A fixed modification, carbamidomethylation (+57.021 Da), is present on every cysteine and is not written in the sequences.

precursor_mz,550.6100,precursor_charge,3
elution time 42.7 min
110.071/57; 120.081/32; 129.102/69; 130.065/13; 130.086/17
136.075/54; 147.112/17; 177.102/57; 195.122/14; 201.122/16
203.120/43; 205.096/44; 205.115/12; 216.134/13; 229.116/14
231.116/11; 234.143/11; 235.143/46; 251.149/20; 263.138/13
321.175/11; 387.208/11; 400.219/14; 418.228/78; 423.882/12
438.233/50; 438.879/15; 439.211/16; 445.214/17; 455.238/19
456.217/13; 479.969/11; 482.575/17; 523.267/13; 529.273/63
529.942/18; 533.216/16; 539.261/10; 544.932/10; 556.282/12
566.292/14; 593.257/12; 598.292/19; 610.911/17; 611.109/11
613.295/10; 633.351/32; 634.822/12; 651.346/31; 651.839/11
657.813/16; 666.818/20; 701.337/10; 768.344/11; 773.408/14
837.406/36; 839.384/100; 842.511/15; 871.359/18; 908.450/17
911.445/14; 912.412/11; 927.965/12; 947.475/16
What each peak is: 147.112 (y1), 234.143 (y2), 321.175 (y3), 418.228 (y4), 633.351 (y6), 837.406 (y8), 908.450 (y9), 598.292 (y11(2+)), 666.818 (y12(2+)), 482.575 (y13(3+)), 205.096 (b2), 455.238 (b4), 556.282 (b5), 129.102 (y1-H2O), 130.086 (y1-NH3), 216.134 (y2-H2O), 400.219 (y4-H2O), 773.408 (y8-CH4SO), 539.261 (y10-NH3(2+)), 566.292 (y11-CH4SO(2+)), 634.822 (y12-CH4SO(2+)), 657.813 (y12-H2O(2+)), 177.102 (a2), 529.273 (prec-CH4SO(3+)), 544.932 (prec-NH3(3+)), 110.071 (imm. H), 120.081 (imm. F)
Proposed peptide: GFLHTWAGM(+15.99)SKPSSK, probability 0.90
Mods: oxidation on M9; Chemical formula: C74H112N20O21S; Error: +3.0 ppm; Matched intensity: 49%; Cleavages seen: 11 of 14; Source protein: WD repeat-containing protein 76 (WDR76, Q9H967); Location: 268-282; Protein's organism: Homo sapiens; Order taken from the database: G1-F2, G8-M9, S10-K11

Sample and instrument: Organism(s): Homo sapiens. The proteins had been digested by trypsin. Which fragmentation method? HCD.